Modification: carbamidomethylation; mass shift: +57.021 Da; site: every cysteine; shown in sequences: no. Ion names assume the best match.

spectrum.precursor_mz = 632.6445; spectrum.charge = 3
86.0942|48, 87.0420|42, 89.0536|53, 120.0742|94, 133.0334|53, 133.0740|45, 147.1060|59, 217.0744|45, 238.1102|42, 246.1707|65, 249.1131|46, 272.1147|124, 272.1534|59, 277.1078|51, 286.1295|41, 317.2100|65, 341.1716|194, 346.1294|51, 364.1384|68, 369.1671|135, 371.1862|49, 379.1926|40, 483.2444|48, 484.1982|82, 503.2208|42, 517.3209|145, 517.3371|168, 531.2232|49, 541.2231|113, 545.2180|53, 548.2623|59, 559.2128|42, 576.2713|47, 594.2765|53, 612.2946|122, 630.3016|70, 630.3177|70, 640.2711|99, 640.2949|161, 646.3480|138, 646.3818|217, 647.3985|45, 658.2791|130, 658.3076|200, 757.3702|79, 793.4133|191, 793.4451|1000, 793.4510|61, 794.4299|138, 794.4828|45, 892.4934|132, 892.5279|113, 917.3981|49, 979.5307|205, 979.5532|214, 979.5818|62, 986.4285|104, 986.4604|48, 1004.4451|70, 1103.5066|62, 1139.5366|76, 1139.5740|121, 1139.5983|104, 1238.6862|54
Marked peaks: 517.3371 -> y5; 646.3818 -> y6; 793.4451 -> y7; 892.5279 -> y8; 979.5532 -> y9; 1139.5740 -> y10; 658.3076 -> b7; 757.3702 -> b8; 917.3981 -> b9; 1004.4451 -> b10; 1103.5066 -> b11; 484.1982 -> b5-18; 541.2231 -> b6-18; 640.2949 -> b7-18; 986.4285 -> b10-18; 86.0942 -> Imm-L/I
Candidates, best first: {"ESGIDGVVCSVFESLAVK": 0.90}
Chemical formula: C82H134N20O29S; Theoretical neutral mass: 1894.9346 Da; Bonds covered: 7 of 17; Precursor neutral mass: 1894.912 Da; Stretches of unproven order: E1-V7, S14-K18

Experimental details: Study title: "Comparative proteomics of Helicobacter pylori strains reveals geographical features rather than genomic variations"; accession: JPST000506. Recorded for this sample: organism: Helicobacter pylori. Digestion of the proteins employed trypsin.